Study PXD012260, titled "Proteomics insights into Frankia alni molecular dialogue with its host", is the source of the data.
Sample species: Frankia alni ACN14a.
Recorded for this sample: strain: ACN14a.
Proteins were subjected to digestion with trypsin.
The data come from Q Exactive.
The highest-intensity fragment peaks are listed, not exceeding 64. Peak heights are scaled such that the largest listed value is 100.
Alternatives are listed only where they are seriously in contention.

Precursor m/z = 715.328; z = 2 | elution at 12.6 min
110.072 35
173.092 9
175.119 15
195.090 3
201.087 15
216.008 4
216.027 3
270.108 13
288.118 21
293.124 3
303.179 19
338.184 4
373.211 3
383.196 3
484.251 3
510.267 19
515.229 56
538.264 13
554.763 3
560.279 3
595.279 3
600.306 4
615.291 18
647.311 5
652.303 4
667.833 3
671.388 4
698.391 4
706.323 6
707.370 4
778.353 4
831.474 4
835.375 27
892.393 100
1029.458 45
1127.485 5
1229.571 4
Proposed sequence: AESLHGGMSQEQR
Probability: 99%
Other possibilities: none
Mods: none; Calculated mass: 1428.6416 Da; Share of listed intensity explained: 91%; Cleavages seen: 10 of 12; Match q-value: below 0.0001; Source protein: RNA helicase (deaD, Q0RTL3); Protein positions: 328-340; Observed mass: 1428.641 Da; Residues whose order the peaks leave open: A1-E2, Q10-E11
Identified fragments: 110.07 -> immonium H, 173.09 -> a_2, 175.12 -> y_1, 195.09 -> internal HG, 201.09 -> b_2, 270.11 -> b_3-H2O, 288.12 -> b_3, 303.18 -> y_2, 338.18 -> internal SLH, 383.20 -> b_4-H2O, 510.27 -> a_5, 515.23 -> y_9^2, 538.26 -> b_5, 560.28 -> y_4, 595.28 -> b_6, 615.29 -> y_11^2, 647.31 -> y_5, 652.30 -> b_7, 706.32 -> p-H2O^2, 778.35 -> y_6, 835.38 -> y_7, 892.39 -> y_8, 1029.46 -> y_9, 1127.49 -> b_11, 1229.57 -> y_11